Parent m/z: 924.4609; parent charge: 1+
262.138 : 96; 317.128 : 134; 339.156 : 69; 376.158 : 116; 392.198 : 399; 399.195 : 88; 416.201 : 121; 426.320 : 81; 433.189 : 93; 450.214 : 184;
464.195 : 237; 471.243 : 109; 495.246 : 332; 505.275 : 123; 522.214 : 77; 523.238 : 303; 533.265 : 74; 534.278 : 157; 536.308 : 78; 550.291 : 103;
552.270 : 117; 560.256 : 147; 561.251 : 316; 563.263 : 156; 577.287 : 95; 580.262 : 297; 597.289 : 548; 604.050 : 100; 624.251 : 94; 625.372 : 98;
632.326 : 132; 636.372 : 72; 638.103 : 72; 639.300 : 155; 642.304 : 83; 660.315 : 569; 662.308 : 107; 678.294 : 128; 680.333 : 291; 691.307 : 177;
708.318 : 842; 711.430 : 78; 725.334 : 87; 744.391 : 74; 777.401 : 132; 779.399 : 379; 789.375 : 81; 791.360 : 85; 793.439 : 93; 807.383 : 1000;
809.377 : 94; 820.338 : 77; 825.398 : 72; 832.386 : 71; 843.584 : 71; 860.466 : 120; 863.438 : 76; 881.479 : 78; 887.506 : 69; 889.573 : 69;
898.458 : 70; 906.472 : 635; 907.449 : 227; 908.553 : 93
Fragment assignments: 533.265 -> y5, 680.333 -> y6, 777.401 -> y7, 392.198 -> b3, 523.238 -> b4, 580.262 -> b5, 708.318 -> b6, 807.383 -> b7, 691.307 -> b6-NH3, 789.375 -> b7-H2O, 495.246 -> a4, 552.270 -> a5, 779.399 -> a7, 906.472 -> parent-H2O, 907.449 -> parent-NH3, 317.128 -> internal MGQ, 416.201 -> internal MGQV, 433.189 -> internal PFMG, 464.195 -> internal FMGQ, 561.251 -> internal PFMGQ, 660.315 -> internal PFMGQV
Proposed peptide: FPFMGQVV (0.99)
Mods: none; Elemental formula: C45H65N9O10S; Theoretical neutral mass: 923.4575 Da; Share of listed intensity explained: 59%; Bond coverage: 7 of 7; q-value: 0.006

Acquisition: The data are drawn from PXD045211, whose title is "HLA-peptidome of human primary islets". The biological source of the sample is Homo sapiens. Sample conditions: material: pancreatic islets; clinical group: non-diabetic donor; treatment: none (untreated); extract: HLA class I-bound peptides (W6/32 immunoprecipitation). Proteolytic digestion was not part of the sample preparation. Instrument: timsTOF SCP.